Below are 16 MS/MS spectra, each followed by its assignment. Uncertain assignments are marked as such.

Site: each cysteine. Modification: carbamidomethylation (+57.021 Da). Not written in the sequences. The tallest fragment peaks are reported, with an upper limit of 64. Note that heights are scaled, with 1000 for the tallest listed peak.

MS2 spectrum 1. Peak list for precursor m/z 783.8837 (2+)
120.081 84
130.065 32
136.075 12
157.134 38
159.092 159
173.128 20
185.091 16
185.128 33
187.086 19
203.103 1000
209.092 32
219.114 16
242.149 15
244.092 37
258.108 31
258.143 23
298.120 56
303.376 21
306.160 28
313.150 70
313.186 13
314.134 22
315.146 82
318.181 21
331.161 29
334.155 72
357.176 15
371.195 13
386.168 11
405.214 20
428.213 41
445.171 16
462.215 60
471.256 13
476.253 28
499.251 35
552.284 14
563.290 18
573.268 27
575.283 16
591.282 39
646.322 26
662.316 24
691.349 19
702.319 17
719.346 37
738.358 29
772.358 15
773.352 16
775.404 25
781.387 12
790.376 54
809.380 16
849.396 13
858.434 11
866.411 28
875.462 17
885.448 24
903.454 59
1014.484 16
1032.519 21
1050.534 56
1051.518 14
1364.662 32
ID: ALQDAFSGLFWQPS
Probability correct: 99%
Formula: C74H103N17O21
Explained intensity: 77%
Bond coverage: 10 of 13
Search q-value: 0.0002
Precursor neutral mass: 1565.753 Da
Stretches of unproven order: A1-L2, S7-G8, P13-S14
Peaks accounted for: 120.081 imm F; 157.134 a2; 159.092 imm W; 185.091 y2-H2O; 185.128 b2; 203.103 y2; 219.114 int(AF); 242.149 int(LQ); 244.092 int(QD); 258.143 int(SGL); 306.160 int(FW-CO); 313.150 y3-H2O; 313.186 b3; 314.134 y3-NH3; 315.146 int(WQ); 318.181 int(GLF); 331.161 y3; 334.155 int(FW); 357.176 int(LQD); 405.214 int(FSGL); 428.213 b4; 462.215 int(FWQ); 471.256 a5; 499.251 b5; 646.322 b6; 772.358 b8-H2O; 773.352 b8-NH3; 790.376 b8; 875.462 a9; 885.448 b9-H2O; 903.454 b9; 1032.519 b10-H2O; 1050.534 b10; 1364.662 b12

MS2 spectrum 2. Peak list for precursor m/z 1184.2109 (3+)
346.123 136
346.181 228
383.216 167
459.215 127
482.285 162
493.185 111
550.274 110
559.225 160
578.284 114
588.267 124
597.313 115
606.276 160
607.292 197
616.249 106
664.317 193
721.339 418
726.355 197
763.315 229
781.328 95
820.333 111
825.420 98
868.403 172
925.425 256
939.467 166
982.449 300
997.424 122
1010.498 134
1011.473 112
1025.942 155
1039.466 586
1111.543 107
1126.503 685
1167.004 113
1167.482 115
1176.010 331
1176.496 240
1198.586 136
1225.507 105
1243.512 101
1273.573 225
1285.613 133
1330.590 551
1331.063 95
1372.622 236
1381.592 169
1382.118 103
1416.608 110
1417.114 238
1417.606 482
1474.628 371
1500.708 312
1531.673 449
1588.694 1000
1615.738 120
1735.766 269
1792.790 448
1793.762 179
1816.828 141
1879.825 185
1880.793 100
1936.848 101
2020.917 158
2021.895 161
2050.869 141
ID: ITEDFIATYQANYGFSNDGASSSTANVEDVHAR
Probability correct: 99%
Formula: C152H224N42O57
Explained intensity: 39%
Bond coverage: 20 of 32
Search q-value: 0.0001
Precursor neutral mass: 3549.611 Da
Stretches of unproven order: I1-D4, A7-T8, Y9-Y13, S16-N17, G19-A20, H31-R33
Peaks accounted for: 346.123 int(TED); 383.216 y3; 459.215 b4; 482.285 y4; 578.284 a5; 588.267 b5-H2O; 597.313 y5; 606.276 b5; 726.355 y6; 825.420 y7; 939.467 y8; 982.449 y19++; 1010.498 y9; 1111.543 y10; 1176.010 y23-H2O++; 1176.496 y23-NH3++; 1198.586 y11; 1285.613 y12; 1330.590 y25++; 1372.622 y13; 1416.608 y27++; 1417.114 y27++ isotope; 1417.606 y27++ 2nd isotope; 1500.708 y15; 1615.738 y16; 1816.828 y18; 2020.917 y20; 2050.869 b18

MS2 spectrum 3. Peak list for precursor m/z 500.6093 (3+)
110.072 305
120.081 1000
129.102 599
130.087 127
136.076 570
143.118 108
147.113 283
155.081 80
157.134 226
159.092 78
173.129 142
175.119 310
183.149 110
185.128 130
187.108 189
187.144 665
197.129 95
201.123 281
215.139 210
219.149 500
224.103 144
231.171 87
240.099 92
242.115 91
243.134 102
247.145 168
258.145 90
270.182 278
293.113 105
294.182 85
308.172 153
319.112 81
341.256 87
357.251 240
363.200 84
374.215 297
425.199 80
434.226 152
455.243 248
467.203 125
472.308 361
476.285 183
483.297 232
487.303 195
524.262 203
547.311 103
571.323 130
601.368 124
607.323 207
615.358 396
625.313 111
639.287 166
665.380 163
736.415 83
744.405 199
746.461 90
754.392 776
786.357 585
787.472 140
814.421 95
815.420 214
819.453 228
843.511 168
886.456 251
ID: EAEILSLEGAIAQR
Probability correct: 90%
Formula: C64H110N18O23
Explained intensity: 10%
Bond coverage: 5 of 13
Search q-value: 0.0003
Precursor neutral mass: 1498.806 Da
Stretches of unproven order: E1-L7, G9-A10, A12-Q13
Peaks accounted for: 175.119 y1; 374.215 y3; 487.303 y4; 615.358 y6; 744.405 y7

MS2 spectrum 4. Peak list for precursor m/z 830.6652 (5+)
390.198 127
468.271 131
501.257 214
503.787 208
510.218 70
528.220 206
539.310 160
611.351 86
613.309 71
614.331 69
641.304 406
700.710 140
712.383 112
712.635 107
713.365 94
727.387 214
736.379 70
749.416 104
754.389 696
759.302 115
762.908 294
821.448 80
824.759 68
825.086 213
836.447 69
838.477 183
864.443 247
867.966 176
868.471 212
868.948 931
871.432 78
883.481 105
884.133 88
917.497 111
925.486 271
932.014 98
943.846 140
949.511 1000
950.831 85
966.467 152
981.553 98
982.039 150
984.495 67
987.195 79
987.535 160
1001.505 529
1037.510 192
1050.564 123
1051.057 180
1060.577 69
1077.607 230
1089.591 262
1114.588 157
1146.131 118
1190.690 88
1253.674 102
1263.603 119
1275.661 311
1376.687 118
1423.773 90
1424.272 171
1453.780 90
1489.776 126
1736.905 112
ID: IQANLAINPAALLPTAASQISEVKPVLPELAFPSSEHRR
Probability correct: 90%
Formula: C186H306N52O55
Explained intensity: 30%
Bond coverage: 13 of 38
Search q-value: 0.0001
Precursor neutral mass: 4148.290 Da
Stretches of unproven order: I1-A6, I7-N8, P9-A11, P14-T15, S18-Q19, S21-E22, P25-L27, P28-R39
Peaks accounted for: 611.351 b6; 713.365 y12++; 821.448 b8-NH3; 838.477 b8; 867.966 y15++; 868.471 y15++ isotope; 883.481 y24+++; 932.014 y16++; 949.511 y26+++; 981.553 y17++; 987.195 y27+++; 987.535 y27+++ isotope; 1060.577 b11-NH3; 1077.607 b11; 1089.591 y19++; 1146.131 y20++; 1190.690 b12; 1253.674 y22++; 1423.773 y26++; 1424.272 y26++ isotope

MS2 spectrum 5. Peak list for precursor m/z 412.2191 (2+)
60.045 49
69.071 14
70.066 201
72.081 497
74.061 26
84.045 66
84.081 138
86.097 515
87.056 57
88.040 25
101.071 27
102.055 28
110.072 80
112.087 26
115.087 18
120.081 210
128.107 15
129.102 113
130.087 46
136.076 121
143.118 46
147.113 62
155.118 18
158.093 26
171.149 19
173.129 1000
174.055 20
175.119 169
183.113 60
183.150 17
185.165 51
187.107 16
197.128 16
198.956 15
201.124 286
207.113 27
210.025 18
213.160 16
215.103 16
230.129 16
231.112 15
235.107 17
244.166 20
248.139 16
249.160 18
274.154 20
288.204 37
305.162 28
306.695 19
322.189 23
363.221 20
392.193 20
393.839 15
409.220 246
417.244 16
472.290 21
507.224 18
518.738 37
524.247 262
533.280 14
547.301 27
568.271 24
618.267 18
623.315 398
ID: SLVDSFR
Probability correct: 95%
Formula: C36H58N10O12
Explained intensity: 72%
Bond coverage: 5 of 6
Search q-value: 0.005
Precursor neutral mass: 822.424 Da
Stretches of unproven order: S1-L2
Peaks accounted for: 60.045 a1; 72.081 imm V; 86.097 imm L/I; 88.040 imm D; 112.087 imm R-NH3; 120.081 imm F; 158.093 y1-NH3; 173.129 a2; 175.119 y1; 183.113 b2-H2O; 185.165 int(LV-CO); 187.107 int(VD-CO); 201.124 b2; 207.113 int(SF-CO); 213.160 int(LV); 215.103 int(VD); 235.107 int(SF); 305.162 y2-NH3; 322.189 y2; 392.193 y3-NH3; 409.220 y3; 507.224 y4-NH3; 524.247 y4; 623.315 y5

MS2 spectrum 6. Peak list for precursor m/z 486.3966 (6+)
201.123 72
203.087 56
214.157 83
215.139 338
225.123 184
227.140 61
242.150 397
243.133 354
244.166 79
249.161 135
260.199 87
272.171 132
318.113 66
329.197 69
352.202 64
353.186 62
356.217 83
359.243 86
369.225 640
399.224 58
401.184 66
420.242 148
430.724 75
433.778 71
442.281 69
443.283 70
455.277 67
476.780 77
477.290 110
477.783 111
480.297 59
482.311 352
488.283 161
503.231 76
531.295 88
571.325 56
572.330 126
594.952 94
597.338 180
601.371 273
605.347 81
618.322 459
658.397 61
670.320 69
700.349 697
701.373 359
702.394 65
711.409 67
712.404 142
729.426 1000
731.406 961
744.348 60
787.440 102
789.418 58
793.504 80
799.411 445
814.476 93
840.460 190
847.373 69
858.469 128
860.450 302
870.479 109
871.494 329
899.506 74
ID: QATYGYYLGNPAEFHDSSDHHTFKK
Probability correct: 60%
Precursor neutral mass: 2912.336 Da
Peaks accounted for: 399.224 y6++; 401.184 y10+++; 503.231 b5-H2O; 594.952 y15+++; 847.373 b7

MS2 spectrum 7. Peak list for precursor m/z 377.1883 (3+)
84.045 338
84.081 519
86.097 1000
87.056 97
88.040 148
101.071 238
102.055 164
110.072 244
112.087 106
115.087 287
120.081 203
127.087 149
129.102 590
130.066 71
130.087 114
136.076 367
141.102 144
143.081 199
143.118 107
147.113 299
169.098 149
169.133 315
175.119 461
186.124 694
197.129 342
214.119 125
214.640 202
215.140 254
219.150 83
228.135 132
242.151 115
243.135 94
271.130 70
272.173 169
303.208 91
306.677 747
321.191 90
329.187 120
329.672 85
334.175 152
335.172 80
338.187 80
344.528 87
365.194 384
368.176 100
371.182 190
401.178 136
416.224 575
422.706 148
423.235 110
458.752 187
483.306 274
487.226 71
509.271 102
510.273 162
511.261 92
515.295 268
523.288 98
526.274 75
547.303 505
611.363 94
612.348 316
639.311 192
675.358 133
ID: ERDWDRPR
Probability correct: 90%
Formula: C47H72N18O15
Explained intensity: 19%
Bond coverage: 6 of 7
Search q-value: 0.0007
Precursor neutral mass: 1128.543 Da
Stretches of unproven order: W4-D5
Peaks accounted for: 84.045 imm E-H2O; 88.040 imm D; 102.055 a1; 112.087 imm R-NH3; 175.119 y1; 214.640 y3++; 272.173 y2; 334.175 y7+++; 365.194 y5++; 371.182 parent-H2O+++; 401.178 b3; 422.706 y6++; 526.274 y4-NH3

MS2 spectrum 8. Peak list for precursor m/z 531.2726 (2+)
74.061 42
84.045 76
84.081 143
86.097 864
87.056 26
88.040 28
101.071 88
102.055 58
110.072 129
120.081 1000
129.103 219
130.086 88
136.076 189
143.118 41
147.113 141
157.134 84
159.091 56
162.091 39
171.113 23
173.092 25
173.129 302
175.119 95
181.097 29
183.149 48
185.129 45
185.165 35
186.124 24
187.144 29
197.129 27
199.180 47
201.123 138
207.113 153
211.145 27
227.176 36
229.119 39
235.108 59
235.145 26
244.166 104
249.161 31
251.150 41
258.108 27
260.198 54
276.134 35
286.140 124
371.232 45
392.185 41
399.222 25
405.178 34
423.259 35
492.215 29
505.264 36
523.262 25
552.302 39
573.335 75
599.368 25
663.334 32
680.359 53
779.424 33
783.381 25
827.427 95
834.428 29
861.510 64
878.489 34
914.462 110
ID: FSFQEYIK
Probability correct: 99%
Formula: C52H72N10O14
Explained intensity: 62%
Bond coverage: 7 of 7
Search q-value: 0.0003
Precursor neutral mass: 1060.531 Da
Stretches of unproven order: none
Peaks accounted for: 84.045 imm E-H2O; 84.081 imm K-NH3; 86.097 imm L/I; 101.071 imm Q; 102.055 imm E; 120.081 imm F; 129.103 y1-H2O; 130.086 y1-NH3; 136.076 imm Y; 147.113 y1; 207.113 a2; 235.108 b2; 258.108 int(QE); 260.198 y2; 276.134 int(FQ); 405.178 int(FQE); 423.259 y3; 552.302 y4; 663.334 y5-NH3; 680.359 y5; 827.427 y6; 914.462 y7

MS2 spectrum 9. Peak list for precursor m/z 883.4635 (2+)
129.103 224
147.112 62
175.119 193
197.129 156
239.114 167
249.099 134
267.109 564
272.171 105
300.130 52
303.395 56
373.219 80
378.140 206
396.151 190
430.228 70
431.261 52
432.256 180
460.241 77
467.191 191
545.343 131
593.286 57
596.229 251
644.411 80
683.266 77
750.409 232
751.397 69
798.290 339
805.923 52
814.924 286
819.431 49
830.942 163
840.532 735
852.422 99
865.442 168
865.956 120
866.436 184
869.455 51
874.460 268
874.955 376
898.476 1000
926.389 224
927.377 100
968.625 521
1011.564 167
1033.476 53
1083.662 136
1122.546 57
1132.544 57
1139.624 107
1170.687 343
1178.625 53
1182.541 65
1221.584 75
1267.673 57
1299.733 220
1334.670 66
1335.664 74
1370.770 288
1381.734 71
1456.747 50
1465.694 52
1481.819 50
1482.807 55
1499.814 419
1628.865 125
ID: HEEAESDKPVVIGSIR
Probability correct: 99%
Formula: C75H124N22O27
Explained intensity: 66%
Bond coverage: 12 of 15
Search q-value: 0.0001
Precursor neutral mass: 1764.912 Da
Stretches of unproven order: P9-V10, G13-I15
Peaks accounted for: 175.119 y1; 197.129 int(PV); 239.114 a2; 249.099 b2-H2O; 267.109 b2; 378.140 b3-H2O; 396.151 b3; 432.256 y4; 467.191 b4; 545.343 y5; 596.229 b5; 644.411 y6; 683.266 b6; 750.409 y14++; 798.290 b7; 805.923 y15-H2O++; 814.924 y15++; 840.532 y8; 874.460 parent-H2O++; 874.955 parent-NH3++; 926.389 b8; 968.625 y9; 1083.662 y10; 1170.687 y11; 1221.584 b11; 1299.733 y12; 1334.670 b12; 1335.664 b12 isotope; 1370.770 y13; 1499.814 y14; 1628.865 y15

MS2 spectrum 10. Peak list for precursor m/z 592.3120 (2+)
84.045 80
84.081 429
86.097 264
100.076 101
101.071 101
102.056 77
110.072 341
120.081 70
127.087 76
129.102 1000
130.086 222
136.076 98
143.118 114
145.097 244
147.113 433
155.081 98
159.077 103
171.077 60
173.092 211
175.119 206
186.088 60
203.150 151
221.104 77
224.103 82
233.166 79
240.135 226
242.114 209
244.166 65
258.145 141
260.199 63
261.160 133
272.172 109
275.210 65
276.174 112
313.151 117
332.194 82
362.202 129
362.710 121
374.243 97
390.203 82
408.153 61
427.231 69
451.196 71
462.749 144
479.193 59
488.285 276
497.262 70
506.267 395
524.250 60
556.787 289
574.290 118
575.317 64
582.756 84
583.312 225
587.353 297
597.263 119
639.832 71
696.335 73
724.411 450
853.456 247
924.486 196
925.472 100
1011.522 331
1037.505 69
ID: ATSAEHVNGGLK
Probability correct: 99%
Formula: C49H82N16O18
Explained intensity: 70%
Bond coverage: 10 of 11
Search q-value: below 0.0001
Precursor neutral mass: 1182.609 Da
Stretches of unproven order: none
Peaks accounted for: 84.045 imm E-H2O; 84.081 imm K-NH3; 86.097 imm L/I; 102.056 imm E; 110.072 imm H; 129.102 y1-H2O; 130.086 y1-NH3; 145.097 a2; 147.113 y1; 155.081 b2-H2O; 159.077 int(SA); 173.092 b2; 242.114 b3-H2O; 260.199 y2; 313.151 b4-H2O; 362.710 y7++; 374.243 y4; 427.231 y8++; 462.749 y9++; 488.285 y5; 497.262 y10-H2O++; 506.267 y10++; 556.787 y11++; 583.312 parent-H2O++; 587.353 y6; 597.263 b6; 696.335 b7; 724.411 y7; 853.456 y8; 924.486 y9; 1011.522 y10; 1037.505 b11

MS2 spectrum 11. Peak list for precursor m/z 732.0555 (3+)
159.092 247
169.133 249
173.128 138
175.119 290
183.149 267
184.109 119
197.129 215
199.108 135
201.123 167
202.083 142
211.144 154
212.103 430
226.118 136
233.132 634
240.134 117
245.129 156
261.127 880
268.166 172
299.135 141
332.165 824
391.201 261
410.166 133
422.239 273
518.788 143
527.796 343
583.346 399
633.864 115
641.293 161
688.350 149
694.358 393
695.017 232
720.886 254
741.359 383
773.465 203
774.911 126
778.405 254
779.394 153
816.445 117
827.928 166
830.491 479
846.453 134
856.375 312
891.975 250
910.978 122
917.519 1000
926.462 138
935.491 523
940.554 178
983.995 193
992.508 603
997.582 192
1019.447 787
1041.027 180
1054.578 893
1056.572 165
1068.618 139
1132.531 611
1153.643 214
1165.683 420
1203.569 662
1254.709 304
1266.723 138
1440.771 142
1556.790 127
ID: IPNSGAVDWTVHSGPQLLFR
Probability correct: 99%
Formula: C100H152N28O28
Explained intensity: 41%
Bond coverage: 14 of 19
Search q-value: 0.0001
Precursor neutral mass: 2193.145 Da
Stretches of unproven order: G5-A6, P15-F19
Peaks accounted for: 159.092 imm W; 175.119 y1; 183.149 a2; 211.144 b2; 299.135 int(PNS); 518.788 y9-H2O++; 527.796 y9++; 694.358 y19+++; 720.886 y12++; 773.465 y6; 778.405 y13++; 827.928 y14++; 830.491 y7; 891.975 y16++; 917.519 y8; 926.462 y17-H2O++; 935.491 y17++; 983.995 y18-NH3++; 992.508 y18++; 1041.027 y19++; 1054.578 y9; 1153.643 y10; 1254.709 y11; 1440.771 y12

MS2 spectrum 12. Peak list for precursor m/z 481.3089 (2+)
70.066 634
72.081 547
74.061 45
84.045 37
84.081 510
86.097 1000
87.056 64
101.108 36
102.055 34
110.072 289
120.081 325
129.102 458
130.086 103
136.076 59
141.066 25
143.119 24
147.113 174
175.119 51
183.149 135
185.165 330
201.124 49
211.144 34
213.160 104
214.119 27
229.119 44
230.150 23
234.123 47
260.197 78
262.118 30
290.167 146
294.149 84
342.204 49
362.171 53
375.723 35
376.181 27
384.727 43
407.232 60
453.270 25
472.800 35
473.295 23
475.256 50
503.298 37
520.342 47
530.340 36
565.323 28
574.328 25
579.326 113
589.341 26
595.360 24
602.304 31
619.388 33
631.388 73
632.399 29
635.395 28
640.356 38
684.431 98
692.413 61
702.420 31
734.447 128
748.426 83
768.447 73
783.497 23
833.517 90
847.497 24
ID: KVVDFLLK
Probability correct: 99%
Formula: C47H80N10O11
Explained intensity: 52%
Bond coverage: 5 of 7
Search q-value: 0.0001
Precursor neutral mass: 960.603 Da
Stretches of unproven order: V3-F5
Peaks accounted for: 72.081 imm V; 84.081 imm K-NH3; 86.097 imm L/I; 101.108 a1; 120.081 imm F; 129.102 y1-H2O; 130.086 y1-NH3; 147.113 y1; 211.144 b2-NH3; 260.197 y2; 362.171 int(VDF); 472.800 parent-NH3++; 475.256 int(VDFL); 589.341 b5; 702.420 b6; 734.447 y6; 833.517 y7

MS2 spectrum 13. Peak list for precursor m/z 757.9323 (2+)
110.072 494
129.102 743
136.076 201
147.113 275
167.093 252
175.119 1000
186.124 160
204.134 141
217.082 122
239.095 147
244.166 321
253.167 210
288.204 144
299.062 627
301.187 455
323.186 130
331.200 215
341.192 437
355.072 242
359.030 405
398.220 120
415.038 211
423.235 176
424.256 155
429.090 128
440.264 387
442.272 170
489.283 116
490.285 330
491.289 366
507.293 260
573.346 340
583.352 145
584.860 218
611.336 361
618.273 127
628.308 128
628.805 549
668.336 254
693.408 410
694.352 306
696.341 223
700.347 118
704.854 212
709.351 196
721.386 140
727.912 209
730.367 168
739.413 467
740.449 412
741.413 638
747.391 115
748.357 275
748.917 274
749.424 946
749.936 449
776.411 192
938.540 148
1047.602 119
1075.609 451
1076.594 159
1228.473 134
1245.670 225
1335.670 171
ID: LREAGLVAQHPPAR
Probability correct: 90%
Formula: C66H111N23O18
Explained intensity: 25%
Bond coverage: 5 of 13
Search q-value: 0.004
Precursor neutral mass: 1513.850 Da
Stretches of unproven order: L1-R2, E3-V7, A8-Q9, P11-A13
Peaks accounted for: 110.072 imm H; 175.119 y1; 253.167 b2-NH3; 423.235 y4-NH3; 440.264 y4; 748.917 parent-H2O++; 749.424 parent-NH3++; 776.411 y7; 938.540 b9; 1047.602 a10; 1075.609 b10; 1245.670 y12

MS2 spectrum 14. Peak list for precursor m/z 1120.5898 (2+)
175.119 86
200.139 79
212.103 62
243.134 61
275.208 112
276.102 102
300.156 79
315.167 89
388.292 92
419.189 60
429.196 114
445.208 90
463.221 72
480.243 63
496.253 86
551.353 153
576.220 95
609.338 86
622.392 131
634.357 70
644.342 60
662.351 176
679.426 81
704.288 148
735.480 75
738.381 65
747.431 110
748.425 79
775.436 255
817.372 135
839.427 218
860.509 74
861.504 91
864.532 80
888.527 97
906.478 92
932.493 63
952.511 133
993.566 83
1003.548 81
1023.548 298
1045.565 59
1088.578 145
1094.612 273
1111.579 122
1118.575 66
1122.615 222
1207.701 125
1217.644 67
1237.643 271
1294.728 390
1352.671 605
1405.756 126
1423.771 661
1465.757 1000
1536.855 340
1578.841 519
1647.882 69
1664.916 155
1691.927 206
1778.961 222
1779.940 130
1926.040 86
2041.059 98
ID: AKDFSLILDDVAITELSFSR
Probability correct: 99%
Formula: C101H162N24O33
Explained intensity: 53%
Bond coverage: 16 of 19
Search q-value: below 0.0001
Precursor neutral mass: 2239.165 Da
Stretches of unproven order: A1-K2, S17-S19
Peaks accounted for: 175.119 y1; 200.139 b2; 243.134 int(EL); 315.167 b3; 445.208 b4-NH3; 463.221 int(DFSL); 496.253 y4; 609.338 y5; 634.357 a6; 644.342 b6-H2O; 662.351 b6; 738.381 y6; 775.436 b7; 839.427 y7; 888.527 b8; 952.511 y8; 1003.548 b9; 1023.548 y9; 1118.575 b10; 1122.615 y10; 1217.644 b11; 1237.643 y11; 1352.671 y12; 1465.757 y13; 1578.841 y14; 1691.927 y15; 1778.961 y16; 1926.040 y17; 2041.059 y18

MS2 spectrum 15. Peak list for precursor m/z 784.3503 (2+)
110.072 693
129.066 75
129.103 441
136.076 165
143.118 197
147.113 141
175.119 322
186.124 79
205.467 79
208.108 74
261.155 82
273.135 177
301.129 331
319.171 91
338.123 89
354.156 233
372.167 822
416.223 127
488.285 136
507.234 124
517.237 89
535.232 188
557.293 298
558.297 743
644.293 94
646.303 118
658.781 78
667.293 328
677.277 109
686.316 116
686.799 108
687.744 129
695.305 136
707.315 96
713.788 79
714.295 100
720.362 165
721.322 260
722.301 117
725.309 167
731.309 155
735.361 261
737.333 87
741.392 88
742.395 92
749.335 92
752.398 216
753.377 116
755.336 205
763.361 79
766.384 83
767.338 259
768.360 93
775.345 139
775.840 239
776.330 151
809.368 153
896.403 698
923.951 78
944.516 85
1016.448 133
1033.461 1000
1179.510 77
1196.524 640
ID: AYHYHSYNGWNR
Probability correct: 99%
Formula: C72H90N22O19
Explained intensity: 49%
Bond coverage: 7 of 11
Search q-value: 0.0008
Precursor neutral mass: 1566.686 Da
Stretches of unproven order: A1-Y2, N8-N11
Peaks accounted for: 110.072 imm H; 136.076 imm Y; 175.119 y1; 273.135 int(YH-CO); 301.129 int(YH); 354.156 b3-H2O; 372.167 b3; 507.234 a4; 517.237 y8++; 535.232 b4; 646.303 y5; 658.781 y10-NH3++; 667.293 y10++; 775.345 parent-H2O++; 775.840 parent-NH3++; 809.368 y6; 896.403 y7; 1033.461 y8; 1196.524 y9

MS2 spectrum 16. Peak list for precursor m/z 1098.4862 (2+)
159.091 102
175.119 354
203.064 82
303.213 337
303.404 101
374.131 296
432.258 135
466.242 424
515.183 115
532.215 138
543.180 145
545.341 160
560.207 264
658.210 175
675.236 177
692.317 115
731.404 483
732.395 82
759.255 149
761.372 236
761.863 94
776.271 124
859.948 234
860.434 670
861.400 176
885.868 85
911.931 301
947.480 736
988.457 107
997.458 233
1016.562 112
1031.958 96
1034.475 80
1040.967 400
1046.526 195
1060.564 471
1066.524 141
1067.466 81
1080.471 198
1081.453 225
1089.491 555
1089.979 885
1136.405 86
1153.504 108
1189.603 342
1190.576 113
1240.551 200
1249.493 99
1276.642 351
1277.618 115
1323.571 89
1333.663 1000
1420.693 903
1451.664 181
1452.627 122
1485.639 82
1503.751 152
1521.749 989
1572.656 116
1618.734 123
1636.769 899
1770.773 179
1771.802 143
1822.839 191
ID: DSGNWDTSGSELSEGELEKR
Probability correct: 99%
Formula: C89H138N26O39
Explained intensity: 75%
Bond coverage: 17 of 19
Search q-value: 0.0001
Precursor neutral mass: 2194.958 Da
Stretches of unproven order: G3-N4, G15-E16
Peaks accounted for: 159.091 imm W; 175.119 y1; 203.064 b2; 303.213 y2; 374.131 b4; 432.258 y3; 532.215 a5; 543.180 b5-NH3; 545.341 y4; 560.207 b5; 658.210 b6-NH3; 675.236 b6; 731.404 y6; 759.255 b7-NH3; 761.372 y14++; 860.434 y7; 911.931 y16++; 947.480 y8; 988.457 y18-H2O++; 997.458 y18++; 1031.958 y19-H2O++; 1040.967 y19++; 1060.564 y9; 1089.491 parent-H2O++; 1089.979 parent-NH3++; 1136.405 b11; 1189.603 y10; 1249.493 b12; 1276.642 y11; 1333.663 y12; 1420.693 y13; 1521.749 y14; 1618.734 y15-H2O; 1636.769 y15; 1822.839 y16

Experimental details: The analysed material came from Homo sapiens. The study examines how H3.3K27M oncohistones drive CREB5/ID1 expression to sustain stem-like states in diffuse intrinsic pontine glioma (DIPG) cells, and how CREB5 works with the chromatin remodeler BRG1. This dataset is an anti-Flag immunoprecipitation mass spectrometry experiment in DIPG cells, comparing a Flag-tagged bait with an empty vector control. Whole cell lysates pulled down with anti-Flag affinity gel; eluates run on SDS-PAGE, Coomassie-stained, all bands excised and in-gel digested; LC-MS/MS on Q Exactive HF; proteins searched against human UniProt at 1% FDR. Sample conditions: material: cells; extract: anti-Flag immunoprecipitation. Protease used: trypsin. The instrument was Q Exactive HF, and the fragmentation method was HCD.